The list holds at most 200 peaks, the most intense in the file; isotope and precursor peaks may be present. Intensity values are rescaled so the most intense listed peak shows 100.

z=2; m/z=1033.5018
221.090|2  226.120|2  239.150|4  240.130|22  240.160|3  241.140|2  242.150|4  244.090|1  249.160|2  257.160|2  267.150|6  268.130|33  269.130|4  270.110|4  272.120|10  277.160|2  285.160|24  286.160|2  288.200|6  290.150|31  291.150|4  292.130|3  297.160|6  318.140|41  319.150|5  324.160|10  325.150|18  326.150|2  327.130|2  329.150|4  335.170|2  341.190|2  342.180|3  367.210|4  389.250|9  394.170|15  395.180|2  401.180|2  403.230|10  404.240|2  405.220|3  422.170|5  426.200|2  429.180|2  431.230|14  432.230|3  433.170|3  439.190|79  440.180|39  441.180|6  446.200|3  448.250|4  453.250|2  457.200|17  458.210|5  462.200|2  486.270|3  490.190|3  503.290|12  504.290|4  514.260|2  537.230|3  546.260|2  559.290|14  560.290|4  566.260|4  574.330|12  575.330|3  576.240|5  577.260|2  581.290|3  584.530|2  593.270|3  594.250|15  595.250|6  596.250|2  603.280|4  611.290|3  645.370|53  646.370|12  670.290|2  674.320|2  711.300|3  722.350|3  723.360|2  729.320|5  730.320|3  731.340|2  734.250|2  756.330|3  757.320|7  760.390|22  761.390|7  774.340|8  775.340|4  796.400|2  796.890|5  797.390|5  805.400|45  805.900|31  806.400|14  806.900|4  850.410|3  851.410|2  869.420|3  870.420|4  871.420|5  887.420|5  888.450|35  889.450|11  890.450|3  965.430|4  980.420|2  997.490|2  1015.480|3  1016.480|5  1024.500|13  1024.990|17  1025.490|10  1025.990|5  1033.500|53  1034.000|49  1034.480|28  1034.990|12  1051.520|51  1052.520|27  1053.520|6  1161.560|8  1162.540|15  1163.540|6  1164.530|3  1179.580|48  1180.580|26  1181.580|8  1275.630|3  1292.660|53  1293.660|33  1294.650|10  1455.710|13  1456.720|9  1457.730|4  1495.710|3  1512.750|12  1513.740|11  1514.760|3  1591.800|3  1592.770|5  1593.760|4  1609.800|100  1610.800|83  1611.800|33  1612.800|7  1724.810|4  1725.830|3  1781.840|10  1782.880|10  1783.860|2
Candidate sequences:
1. QGVGDPGYLQYQDAANTLR (prob. 0.99)
Modified residues: none | Molecular formula: C89H136N26O31 | Error: +1.2 ppm | Backbone bonds with an ion: 15 of 18 | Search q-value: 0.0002 | Source protein: Protein disulfide-isomerase A4 (Pdia4, P38659) | Position in protein: 311-329 | Neutral mass: 2064.989 Da
Matched peaks: 221.090: internal GY | 242.150: internal LQ | 244.090: internal QD | 257.160: a3 | 267.150: b3-H2O | 268.130: b3-NH3 | 270.110: internal GDP | 285.160: b3 | 288.200: y2 | 292.130: internal QY | 324.160: b4-H2O | 325.150: b4-NH3 | 326.150: b4-NH3 isotope | 327.130: internal GDPG | 342.180: b4 | 389.250: y3 | 431.230: internal PGYL | 432.230: internal PGYL isotope | 433.170: internal DPGY | 439.190: b5-H2O | 440.180: b5-NH3 | 441.180: b5-NH3 isotope | 457.200: b5 | 486.270: y4-NH3 | 503.290: y4 | 504.290: y4 isotope | 537.230: b6-NH3 | 559.290: internal PGYLQ | 560.290: internal PGYLQ isotope | 574.330: y5 | 575.330: y5 isotope | 581.290: y10-H2O++ | 593.270: b7-H2O | 594.250: b7-NH3 | 595.250: b7-NH3 isotope | 596.250: b7-NH3 2nd isotope | 611.290: b7 | 645.370: y6 | 646.370: y6 isotope | 722.350: internal PGYLQY | 723.360: internal PGYLQY isotope | 756.330: b8-H2O | 757.320: b8-NH3 | 760.390: y7 | 761.390: y7 isotope | 774.340: b8 | 775.340: b8 isotope | 796.400: y14-H2O++ | 796.890: y14-NH3++ | 797.390: y14-NH3++ isotope | 805.400: y14++ | 805.900: y14++ isotope | 806.400: y14++ 2nd isotope | 806.900: y14++ 3rd isotope | 869.420: b9-H2O | 871.420: y8-NH3 | 887.420: b9 | 888.450: y8 | 889.450: y8 isotope | 890.450: y8 2nd isotope | 997.490: b10-H2O | 1015.480: b10 | 1024.500: prec-H2O++ | 1033.500: prec++ | 1034.000: prec++ isotope | 1051.520: y9 | 1052.520: y9 isotope | 1053.520: y9 2nd isotope | 1161.560: y10-H2O | 1162.540: y10-NH3 | 1163.540: y10-NH3 isotope | 1179.580: y10 | 1180.580: y10 isotope | 1181.580: y10 2nd isotope | 1275.630: y11-NH3 | 1292.660: y11 | 1293.660: y11 isotope | 1455.710: y12 | 1456.720: y12 isotope | 1457.730: y12 2nd isotope | 1495.710: y13-NH3 | 1512.750: y13 | 1591.800: y14-H2O | 1592.770: y14-NH3 | 1593.760: y14-NH3 isotope | 1609.800: y14 | 1610.800: y14 isotope | 1611.800: y14 2nd isotope | 1612.800: y14 3rd isotope | 1724.810: y15 | 1781.840: y16

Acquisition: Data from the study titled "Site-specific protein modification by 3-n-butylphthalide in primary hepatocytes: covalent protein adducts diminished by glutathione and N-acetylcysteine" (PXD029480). Origin (species): Rattus norvegicus. Primary rat hepatocyte proteins digested and analysed by LC-MS/MS on a Q Exactive HF-X to identify 3-OH-NBP-modified Cys, Lys and Ser sites. For digestion, trypsin was used. Instrument | Q Exactive HF-X.